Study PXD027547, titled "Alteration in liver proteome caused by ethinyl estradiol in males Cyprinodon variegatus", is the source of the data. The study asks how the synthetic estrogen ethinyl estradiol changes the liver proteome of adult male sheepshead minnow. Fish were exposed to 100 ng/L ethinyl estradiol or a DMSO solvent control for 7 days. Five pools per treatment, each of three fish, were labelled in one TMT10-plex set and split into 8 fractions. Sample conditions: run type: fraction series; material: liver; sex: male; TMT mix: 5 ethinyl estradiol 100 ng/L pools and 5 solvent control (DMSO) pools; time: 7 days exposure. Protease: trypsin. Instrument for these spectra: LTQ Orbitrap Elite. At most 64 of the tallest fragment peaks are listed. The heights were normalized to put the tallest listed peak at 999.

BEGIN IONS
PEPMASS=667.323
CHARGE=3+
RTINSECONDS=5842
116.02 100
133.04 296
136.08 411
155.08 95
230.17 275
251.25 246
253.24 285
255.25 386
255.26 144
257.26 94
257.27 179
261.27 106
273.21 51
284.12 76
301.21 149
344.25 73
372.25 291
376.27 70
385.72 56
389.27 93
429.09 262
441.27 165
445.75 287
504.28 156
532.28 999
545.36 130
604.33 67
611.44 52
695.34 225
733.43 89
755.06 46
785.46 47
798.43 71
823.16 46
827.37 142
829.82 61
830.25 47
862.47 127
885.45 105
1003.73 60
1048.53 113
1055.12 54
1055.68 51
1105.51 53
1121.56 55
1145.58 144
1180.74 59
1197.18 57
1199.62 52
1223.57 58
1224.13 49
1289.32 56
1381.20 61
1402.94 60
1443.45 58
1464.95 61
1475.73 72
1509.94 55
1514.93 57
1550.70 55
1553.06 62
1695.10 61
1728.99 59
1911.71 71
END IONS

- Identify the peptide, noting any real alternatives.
  #1 [TMT6plex]-AAC[Carbamidomethyl]YC[Carbamidomethyl]PGEEK[TMT6plex]DEL, probability 99%

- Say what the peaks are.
  733.43	y4
862.47	y5 +E
1048.53	y7 +GE
1145.58	y8 +P
301.21	b1 +[TMT6plex]-A
372.25	b2 +A
532.28	b3 +C[Carbamidomethyl]
695.34	b4 +Y
273.21	a1
344.25	a2
504.28	a3
284.12	internal PGE
885.45	internal PGEEK[TMT6plex]D
133.04	immonium C(cam)
136.08	immonium Y
230.17	intact tag

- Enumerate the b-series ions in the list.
  b1, b2, b3 and b4.